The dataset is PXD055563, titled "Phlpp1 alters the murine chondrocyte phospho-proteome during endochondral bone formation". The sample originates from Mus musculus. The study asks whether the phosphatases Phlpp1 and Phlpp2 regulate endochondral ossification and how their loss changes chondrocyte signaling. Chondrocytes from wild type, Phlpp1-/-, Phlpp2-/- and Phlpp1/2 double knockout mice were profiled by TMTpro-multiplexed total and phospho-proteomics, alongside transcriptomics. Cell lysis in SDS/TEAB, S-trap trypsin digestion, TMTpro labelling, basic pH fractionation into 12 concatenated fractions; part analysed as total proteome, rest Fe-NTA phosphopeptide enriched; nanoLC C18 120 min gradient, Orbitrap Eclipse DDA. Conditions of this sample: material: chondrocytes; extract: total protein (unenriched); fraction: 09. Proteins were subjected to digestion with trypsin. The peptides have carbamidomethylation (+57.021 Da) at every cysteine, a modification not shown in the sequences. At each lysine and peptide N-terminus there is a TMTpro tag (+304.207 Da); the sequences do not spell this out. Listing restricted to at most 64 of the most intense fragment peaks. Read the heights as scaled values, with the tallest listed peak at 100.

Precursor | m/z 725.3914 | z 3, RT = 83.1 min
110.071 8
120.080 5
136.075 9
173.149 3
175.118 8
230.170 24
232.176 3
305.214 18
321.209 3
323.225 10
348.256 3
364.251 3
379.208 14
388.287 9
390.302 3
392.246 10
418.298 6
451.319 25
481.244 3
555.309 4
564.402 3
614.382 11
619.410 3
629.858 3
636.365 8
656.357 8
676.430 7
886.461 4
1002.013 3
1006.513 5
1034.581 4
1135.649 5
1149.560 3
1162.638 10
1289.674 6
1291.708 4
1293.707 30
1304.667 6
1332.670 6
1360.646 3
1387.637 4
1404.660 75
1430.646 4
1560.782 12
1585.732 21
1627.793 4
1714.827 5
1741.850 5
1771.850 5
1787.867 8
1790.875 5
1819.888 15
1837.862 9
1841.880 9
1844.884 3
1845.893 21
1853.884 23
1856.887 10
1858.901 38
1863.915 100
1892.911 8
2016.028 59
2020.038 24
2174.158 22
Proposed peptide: SYTITGLQPGTDYK plus a sodium ion in place of a proton (+21.982 Da), site not determined, probability 0.40; something else, probability 0.60
Ion assignments:
451.319	y(1)
2174.158	precursor
305.214	intact tag
1560.782	b(12)
614.382	y(2)
392.246	b(1)
136.075	immonium Y
656.357	b(3)
1304.667	y(9)
1006.513	y(6)
555.309	b(2)
364.251	a(1)